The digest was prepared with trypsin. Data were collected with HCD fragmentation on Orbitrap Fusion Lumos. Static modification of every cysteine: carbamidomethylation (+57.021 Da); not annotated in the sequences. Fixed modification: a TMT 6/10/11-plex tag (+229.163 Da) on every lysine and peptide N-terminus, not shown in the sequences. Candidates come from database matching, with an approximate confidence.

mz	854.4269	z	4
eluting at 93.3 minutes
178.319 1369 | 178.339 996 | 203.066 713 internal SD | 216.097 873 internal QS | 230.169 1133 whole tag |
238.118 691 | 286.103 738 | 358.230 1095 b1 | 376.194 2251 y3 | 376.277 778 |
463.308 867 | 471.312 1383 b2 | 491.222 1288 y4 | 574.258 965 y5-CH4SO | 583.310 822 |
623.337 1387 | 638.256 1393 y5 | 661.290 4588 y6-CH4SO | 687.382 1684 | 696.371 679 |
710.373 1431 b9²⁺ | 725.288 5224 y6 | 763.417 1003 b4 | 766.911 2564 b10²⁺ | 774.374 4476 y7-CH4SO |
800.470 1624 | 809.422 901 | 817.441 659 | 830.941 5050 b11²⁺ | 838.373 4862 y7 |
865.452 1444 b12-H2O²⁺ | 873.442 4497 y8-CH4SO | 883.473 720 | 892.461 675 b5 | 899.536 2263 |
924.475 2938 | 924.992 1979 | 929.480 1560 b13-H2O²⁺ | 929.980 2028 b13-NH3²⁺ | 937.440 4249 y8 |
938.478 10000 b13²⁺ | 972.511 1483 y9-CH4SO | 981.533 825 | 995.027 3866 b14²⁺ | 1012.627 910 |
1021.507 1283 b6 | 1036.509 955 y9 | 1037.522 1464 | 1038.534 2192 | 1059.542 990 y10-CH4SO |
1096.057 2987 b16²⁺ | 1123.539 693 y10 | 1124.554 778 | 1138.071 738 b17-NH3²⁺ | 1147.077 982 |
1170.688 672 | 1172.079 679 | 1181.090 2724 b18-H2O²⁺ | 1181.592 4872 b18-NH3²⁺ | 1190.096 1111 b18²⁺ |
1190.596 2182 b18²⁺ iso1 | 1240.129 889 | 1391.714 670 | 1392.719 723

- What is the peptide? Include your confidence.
  QLYEEEIRELQSQISDTSVVLSM[Oxidation]DNSR
Est. probability: 99%

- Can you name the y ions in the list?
  y3, y4, y5, y6, y7, y8, y9 and y10.

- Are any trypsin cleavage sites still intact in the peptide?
  1, C-terminal to R8.

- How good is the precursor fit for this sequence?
  Calculated m/z: 854.4279; error: -1.1 ppm.